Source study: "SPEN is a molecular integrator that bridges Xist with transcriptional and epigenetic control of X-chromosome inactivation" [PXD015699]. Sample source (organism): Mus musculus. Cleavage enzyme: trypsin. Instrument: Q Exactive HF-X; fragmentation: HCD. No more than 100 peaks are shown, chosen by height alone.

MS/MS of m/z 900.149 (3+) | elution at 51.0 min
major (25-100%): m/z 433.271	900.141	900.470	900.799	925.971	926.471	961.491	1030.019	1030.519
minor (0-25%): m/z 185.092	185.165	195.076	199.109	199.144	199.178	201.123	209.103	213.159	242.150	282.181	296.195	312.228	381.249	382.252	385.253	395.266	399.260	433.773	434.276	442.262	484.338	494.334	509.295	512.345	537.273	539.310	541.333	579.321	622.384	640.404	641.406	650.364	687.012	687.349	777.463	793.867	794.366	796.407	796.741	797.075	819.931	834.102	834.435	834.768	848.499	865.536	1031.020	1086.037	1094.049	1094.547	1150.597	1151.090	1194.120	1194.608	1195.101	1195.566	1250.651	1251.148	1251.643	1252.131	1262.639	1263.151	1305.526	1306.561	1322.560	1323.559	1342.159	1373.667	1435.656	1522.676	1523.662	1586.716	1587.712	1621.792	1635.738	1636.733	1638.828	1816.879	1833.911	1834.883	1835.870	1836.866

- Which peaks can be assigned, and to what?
  385.25 -> y3 +PLR | 865.54 -> y7 | 433.27 -> y7++ | 539.31 -> y9++ +PD | 819.93 -> y15++ | 925.97 -> y17++ +PD | 961.49 -> y18++ +A | 1094.05 -> y20++ +QH | 1150.60 -> y21++ +L | 1194.12 -> y22++ +S | 796.41 -> y22+++ | 1250.65 -> y23++ +L | 834.10 -> y23+++ | 199.14 -> b2 +VV | 312.23 -> b3 +L | 399.26 -> b4 +S | 512.35 -> b5 +L | 640.40 -> b6 +Q | 777.46 -> b7 +H | 848.50 -> b8 +A | 1833.91 -> b18 | 1030.02 -> b20++ +PQ | 381.25 -> b4-H2O | 494.33 -> b5-H2O | 622.38 -> b6-H2O | 1816.88 -> b18-NH3 | 900.14 -> precursor+++ | 185.17 -> int. VL-CO | 199.11 -> int. TP | 201.12 -> int. LS | 209.10 -> int. HA | 213.16 -> int. VL | 242.15 -> int. LQ | 382.25 -> b4-H2O 13C | 433.77 -> y7++ 13C | 434.28 -> y7++ 13C2 | 641.41 -> b6 13C | 796.74 -> y22+++ 13C | 797.08 -> y22+++ 13C2 | 834.44 -> y23+++ 13C | 834.77 -> y23+++ 13C2 | 900.47 -> precursor+++ 13C | 900.80 -> precursor+++ 13C2 | 926.47 -> y17++ 13C | 1030.52 -> b20++ 13C | 1031.02 -> b20++ 13C2 | 1094.55 -> y20++ 13C | 1151.09 -> y21++ 13C | 1251.15 -> y23++ 13C | 1251.64 -> y23++ 13C2

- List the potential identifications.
  VVLSLQHAPDATSNSTPDPQRVPLR - 99%